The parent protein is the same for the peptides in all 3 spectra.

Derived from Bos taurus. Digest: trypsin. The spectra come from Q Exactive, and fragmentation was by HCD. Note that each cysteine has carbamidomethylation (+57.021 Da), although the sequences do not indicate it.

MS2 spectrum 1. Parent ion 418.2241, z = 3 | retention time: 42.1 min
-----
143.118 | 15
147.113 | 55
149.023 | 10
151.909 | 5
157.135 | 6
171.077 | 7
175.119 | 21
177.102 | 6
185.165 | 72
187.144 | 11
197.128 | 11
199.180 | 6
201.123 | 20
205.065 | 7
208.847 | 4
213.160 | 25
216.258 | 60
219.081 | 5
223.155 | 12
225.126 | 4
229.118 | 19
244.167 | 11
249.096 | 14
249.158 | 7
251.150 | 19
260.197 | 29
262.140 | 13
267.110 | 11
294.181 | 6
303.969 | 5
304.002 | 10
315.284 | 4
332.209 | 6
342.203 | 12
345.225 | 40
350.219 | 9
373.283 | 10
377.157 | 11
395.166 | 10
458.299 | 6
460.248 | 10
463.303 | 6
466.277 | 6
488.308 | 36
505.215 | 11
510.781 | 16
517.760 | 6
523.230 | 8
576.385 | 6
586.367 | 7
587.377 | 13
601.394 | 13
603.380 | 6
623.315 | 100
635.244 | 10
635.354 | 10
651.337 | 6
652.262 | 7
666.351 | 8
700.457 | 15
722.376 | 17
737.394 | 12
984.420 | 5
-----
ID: EHQQELDIIK
Confidence: secure
Competing matches: none in contention
Annotated peaks:
147.113  y(1)
187.144  y(3)++
249.096  b(2)-H2O
260.197  y(2)
267.110  b(2)
342.203  int. LDI
373.283  y(3)
377.157  b(3)-H2O
395.166  b(3)
488.308  y(4)
505.215  b(4)-H2O
523.230  b(4)
601.394  y(5)
635.244  b(5)-NH3
652.262  b(5)

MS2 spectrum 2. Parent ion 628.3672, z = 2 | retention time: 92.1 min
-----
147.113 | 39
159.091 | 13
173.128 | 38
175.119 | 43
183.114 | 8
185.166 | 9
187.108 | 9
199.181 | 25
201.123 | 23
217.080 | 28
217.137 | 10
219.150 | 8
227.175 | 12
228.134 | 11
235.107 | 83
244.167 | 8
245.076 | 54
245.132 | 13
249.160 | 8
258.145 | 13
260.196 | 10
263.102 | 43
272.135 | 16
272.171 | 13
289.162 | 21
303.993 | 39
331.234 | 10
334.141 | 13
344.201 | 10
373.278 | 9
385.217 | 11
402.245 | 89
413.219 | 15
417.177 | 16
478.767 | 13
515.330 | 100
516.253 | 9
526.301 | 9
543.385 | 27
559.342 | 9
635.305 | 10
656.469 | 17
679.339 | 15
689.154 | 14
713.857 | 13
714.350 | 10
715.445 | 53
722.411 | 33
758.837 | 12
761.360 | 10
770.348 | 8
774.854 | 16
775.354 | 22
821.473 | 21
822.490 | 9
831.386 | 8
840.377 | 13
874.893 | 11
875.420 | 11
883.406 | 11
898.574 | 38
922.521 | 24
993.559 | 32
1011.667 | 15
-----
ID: DEINQLGLLLK
Confidence: secure
Competing matches: none in contention
Annotated peaks:
147.113  y(1)
217.080  a(2)
245.076  b(2)
260.196  y(2)
373.278  y(3)
543.385  y(5)
656.469  y(6)
898.574  y(8)
Probably co-isolated: DFATVYVEAIK (2+), giving b(2) 263.102, y(3) 331.234, b(3) 334.141, y(5) 559.342, y(6) 722.411, y(7) 821.473, y(8) 922.521, y(9) 993.559

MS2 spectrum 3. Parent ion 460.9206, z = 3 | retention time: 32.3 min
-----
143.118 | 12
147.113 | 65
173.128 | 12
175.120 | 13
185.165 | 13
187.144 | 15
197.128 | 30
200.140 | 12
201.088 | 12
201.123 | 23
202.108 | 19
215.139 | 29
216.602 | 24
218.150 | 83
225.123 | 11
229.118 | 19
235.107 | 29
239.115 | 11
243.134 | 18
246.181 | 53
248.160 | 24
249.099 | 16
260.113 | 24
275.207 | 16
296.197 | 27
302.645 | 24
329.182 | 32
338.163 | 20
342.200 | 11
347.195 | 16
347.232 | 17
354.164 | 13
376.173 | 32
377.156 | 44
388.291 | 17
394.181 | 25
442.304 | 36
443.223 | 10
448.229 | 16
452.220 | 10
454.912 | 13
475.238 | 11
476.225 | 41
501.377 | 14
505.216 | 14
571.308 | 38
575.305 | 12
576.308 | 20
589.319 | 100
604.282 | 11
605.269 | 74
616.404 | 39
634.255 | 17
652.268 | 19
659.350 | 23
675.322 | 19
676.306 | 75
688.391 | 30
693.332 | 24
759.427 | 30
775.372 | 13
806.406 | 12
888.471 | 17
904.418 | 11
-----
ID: EHQQELDIIKK
Confidence: secure
Competing matches: none in contention
Annotated peaks:
147.113  y(1)
239.115  a(2)
249.099  b(2)-H2O
275.207  y(2)
377.156  b(3)-H2O
388.291  y(3)
501.377  y(4)
505.216  b(4)-H2O
616.404  y(5)
634.255  b(5)-H2O
652.268  b(5)
Probably co-isolated: QQHVEAVELEAK (3+), giving y(2) 218.150, y(3) 347.195, b(3) 394.181, y(5) 589.319, y(6) 688.391, b(6) 693.332, y(7) 759.427, y(8) 888.471

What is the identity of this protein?
Golgin A4 (GOLGA4, A0A3Q1N365).